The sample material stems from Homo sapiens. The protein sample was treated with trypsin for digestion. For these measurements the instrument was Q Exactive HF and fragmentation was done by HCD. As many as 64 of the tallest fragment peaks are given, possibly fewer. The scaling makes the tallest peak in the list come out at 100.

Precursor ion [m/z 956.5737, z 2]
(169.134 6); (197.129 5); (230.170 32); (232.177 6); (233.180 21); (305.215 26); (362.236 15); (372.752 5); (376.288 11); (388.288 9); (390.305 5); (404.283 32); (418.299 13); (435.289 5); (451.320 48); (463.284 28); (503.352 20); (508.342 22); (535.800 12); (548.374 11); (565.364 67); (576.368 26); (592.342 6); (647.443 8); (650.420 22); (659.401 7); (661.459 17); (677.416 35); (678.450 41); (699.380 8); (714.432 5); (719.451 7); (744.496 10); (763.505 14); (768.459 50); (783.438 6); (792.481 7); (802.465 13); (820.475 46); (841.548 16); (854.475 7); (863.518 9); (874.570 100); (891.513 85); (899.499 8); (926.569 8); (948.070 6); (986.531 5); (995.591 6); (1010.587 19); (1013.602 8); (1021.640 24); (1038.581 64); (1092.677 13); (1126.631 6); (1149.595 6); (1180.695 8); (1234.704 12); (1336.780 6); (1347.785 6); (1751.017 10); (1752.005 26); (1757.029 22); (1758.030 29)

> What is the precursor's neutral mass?
1911.133 Da, the result of (m/z minus 1.00728) times 2.

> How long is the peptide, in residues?
Number of residues: 13.

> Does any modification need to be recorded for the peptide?
Yes, it bears a TMTpro tag on the N-terminus, methylation on E5 and a TMTpro tag on K13.

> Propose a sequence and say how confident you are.
[TMTpro]-GTLTE[Methyl]AFPVLGGK[TMTpro]
Chance of being right: 90%

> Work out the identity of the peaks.
int(PV-CO) = 169.134, int(PV) = 197.129, tag ion = 305.215, b1 = 362.236, a2 = 435.289, y1 = 451.320, b2 = 463.284, y2 = 508.342, a3 = 548.374, y3 = 565.364, b3 = 576.368, b4-H2O = 659.401, b4 = 677.416, y4 = 678.450, a5 = 792.481, b5-H2O = 802.465, b5 = 820.475, a6 = 863.518, y6 = 874.570, b6 = 891.513, prec-NH3++ = 948.070, a7 = 1010.587, y7 = 1021.640, b7 = 1038.581, y8 = 1092.677, b9 = 1234.704, y10 = 1336.780, b10 = 1347.785

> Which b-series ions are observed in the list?
b1, b2, b3, b4, b5, b6, b7, b9 and b10.

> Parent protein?
Tripeptidyl-peptidase 2 (TPP2, P29144), residues 716 to 728.

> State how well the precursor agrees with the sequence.
That is an error of +0.1 ppm, since the calculated m/z is 956.5736.

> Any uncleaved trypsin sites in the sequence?
Zero missed sites.